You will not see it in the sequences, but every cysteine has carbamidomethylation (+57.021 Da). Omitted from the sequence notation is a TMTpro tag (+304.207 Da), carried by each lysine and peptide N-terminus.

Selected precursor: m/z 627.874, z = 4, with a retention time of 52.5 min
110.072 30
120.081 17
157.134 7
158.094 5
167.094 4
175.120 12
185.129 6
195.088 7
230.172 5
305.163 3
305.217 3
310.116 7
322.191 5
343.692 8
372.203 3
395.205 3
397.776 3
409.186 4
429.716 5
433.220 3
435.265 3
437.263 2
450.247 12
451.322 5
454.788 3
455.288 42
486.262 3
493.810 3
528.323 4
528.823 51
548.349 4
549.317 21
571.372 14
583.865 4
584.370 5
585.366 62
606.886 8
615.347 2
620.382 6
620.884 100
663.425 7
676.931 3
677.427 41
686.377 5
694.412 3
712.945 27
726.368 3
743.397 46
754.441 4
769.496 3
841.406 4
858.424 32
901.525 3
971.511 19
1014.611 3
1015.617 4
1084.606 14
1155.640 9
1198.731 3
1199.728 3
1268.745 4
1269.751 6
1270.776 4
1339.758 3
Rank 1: GKDFLALALLDGHVQFR, secure
Modified residues: only the fixed ones; Chemical formula: C104[13C]14H188N26[15N]4O29; Monoisotopic mass: 2507.4510 Da; Explained intensity: 84%; Protein's organism: Mus musculus; Measured neutral mass: 2507.467 Da; Order not shown by the fragments: G1-K2
Peak identities: 175.12: y1, 322.19: y2, 450.25: y3, 549.32: y4, 686.38: y5, 343.69: y5(2+), 743.40: y6, 372.20: y6(2+), 858.42: y7, 429.72: y7(2+), 971.51: y8, 486.26: y8(2+), 1084.61: y9, 1155.64: y10, 1339.76: y12, 397.78: b2(2+), 455.29: b3(2+), 528.82: b4(2+), 585.37: b5(2+), 620.88: b6(2+), 677.43: b7(2+), 712.95: b8(2+), 769.50: b9(2+), 158.09: y1-NH3, 305.16: y2-NH3, 433.22: y3-NH3, 726.37: y6-NH3, 841.41: y7-NH3, 157.13: int(LA-CO), 167.09: int(GH-CO), 185.13: int(LA), 195.09: int(GH), 310.12: int(DGH), 409.19: int(DGHV), 110.07: imm H, 120.08: imm F, 305.22: whole tag

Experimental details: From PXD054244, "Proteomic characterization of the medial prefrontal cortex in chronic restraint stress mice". The specimen is from Mus musculus. Conditions of this sample: material: medial prefrontal cortex. The digest was prepared with trypsin. Acquisition was done on Orbitrap Fusion Lumos.